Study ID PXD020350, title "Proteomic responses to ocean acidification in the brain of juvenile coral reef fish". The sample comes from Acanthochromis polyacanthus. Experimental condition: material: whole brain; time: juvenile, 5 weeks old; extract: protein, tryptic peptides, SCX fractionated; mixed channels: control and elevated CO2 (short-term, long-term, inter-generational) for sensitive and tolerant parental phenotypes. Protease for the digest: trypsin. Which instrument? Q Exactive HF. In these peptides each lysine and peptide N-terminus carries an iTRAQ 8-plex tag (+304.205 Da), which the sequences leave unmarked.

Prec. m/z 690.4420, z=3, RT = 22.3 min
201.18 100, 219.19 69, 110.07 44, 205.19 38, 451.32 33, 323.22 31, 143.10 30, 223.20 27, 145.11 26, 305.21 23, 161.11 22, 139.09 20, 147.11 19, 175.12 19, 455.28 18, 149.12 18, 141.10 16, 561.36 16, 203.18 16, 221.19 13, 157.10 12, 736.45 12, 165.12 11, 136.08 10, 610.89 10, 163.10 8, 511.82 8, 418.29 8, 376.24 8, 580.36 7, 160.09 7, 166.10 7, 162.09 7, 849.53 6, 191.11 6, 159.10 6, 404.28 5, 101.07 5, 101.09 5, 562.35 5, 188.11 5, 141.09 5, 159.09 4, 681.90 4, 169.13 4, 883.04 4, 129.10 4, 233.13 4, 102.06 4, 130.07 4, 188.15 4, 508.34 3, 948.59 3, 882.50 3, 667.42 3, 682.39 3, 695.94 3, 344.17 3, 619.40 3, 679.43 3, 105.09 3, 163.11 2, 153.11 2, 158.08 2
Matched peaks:
y1: 451.32
y2: 580.36
y3: 679.43
y4: 736.45
y5: 849.53
y6: 948.59
b3(2+): 455.28
b4(2+): 511.82
b5(2+): 561.36
b6(2+): 610.89
b8(2+): 695.94
y2-H2O: 562.35
imm E: 102.06
intact tag: 305.21
Candidate: GKDIVVLGVEK (fairly confident, 90%)
Calculated mass: 2068.3024 Da; Mass error: +0.9 ppm; Share of listed intensity explained: 18%; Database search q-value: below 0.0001; Residues whose order the peaks leave open: G1-D3